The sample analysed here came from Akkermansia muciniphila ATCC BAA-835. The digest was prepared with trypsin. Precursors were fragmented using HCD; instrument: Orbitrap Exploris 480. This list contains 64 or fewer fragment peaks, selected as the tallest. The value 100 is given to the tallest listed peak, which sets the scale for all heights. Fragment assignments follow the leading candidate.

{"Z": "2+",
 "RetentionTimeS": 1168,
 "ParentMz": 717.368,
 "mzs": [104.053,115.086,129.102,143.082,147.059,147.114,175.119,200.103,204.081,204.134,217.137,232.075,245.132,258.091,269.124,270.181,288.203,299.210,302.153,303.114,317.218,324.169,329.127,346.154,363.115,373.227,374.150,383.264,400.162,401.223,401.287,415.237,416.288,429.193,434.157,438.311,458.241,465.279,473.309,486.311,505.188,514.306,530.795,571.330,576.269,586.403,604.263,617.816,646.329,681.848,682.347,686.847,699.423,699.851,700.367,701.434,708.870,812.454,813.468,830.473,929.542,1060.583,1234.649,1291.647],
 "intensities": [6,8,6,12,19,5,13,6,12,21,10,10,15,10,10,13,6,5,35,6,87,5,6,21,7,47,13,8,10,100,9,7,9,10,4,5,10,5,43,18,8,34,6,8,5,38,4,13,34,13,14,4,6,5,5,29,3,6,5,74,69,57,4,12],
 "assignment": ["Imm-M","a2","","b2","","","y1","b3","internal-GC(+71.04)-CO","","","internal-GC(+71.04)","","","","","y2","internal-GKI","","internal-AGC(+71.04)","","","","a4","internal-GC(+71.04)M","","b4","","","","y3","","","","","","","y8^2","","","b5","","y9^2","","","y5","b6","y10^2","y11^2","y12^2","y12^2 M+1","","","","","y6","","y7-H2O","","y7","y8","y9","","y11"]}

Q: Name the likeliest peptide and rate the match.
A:
1. AAGC(+71.04)MVEDGKILR [probable, 90%]

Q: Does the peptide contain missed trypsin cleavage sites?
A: Yes, 1: after K10.